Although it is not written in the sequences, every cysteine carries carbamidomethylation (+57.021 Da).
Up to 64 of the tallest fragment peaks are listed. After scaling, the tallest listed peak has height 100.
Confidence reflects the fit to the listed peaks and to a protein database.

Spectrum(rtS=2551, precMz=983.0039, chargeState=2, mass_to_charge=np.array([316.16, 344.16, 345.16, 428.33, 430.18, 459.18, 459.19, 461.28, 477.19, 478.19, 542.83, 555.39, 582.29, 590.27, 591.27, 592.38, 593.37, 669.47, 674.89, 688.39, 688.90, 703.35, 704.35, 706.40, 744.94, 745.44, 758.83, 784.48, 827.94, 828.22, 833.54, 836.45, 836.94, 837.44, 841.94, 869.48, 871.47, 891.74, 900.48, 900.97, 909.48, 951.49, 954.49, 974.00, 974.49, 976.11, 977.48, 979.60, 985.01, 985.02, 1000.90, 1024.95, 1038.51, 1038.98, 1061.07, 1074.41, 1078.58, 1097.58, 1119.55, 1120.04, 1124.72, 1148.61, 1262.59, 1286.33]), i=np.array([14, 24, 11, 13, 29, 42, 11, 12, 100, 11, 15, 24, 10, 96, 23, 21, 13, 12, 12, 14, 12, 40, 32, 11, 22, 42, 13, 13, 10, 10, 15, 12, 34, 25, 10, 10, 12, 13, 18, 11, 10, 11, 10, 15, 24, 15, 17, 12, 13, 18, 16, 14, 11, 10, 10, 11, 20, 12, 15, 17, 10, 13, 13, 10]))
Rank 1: [+42.0106]-SMTDLLNAEDIKKAVGAF, 90%
Formula: C86H141N21O29S; Matched intensity: 38%; From protein: Parvalbumin alpha (PVALB, P20472); Protein positions: 2-19; Order taken from the database: S1-D4, A8-D10, I11-K12, K13-F18
Peak annotations:
y6: 592.38
y8: 833.54
y11: 1148.61
y12: 1262.59
y13++: 688.39
y14++: 744.94
b4: 477.19
b5: 590.27
b6: 703.35
b3-H2O: 344.16
b4-H2O: 459.18
b8-NH3: 871.47
precursor-H2O++: 974.00
b4 13C: 478.19
b5 13C: 591.27

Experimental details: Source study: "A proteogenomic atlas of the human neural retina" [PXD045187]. The sample derives from Homo sapiens. Sample details: material: neural retina; clinical group: healthy (no visual impairment). Proteins were proteolysed with chymotrypsin. Data acquired on timsTOF Pro 2. Fragment m/z values are accurate only to about 0.5.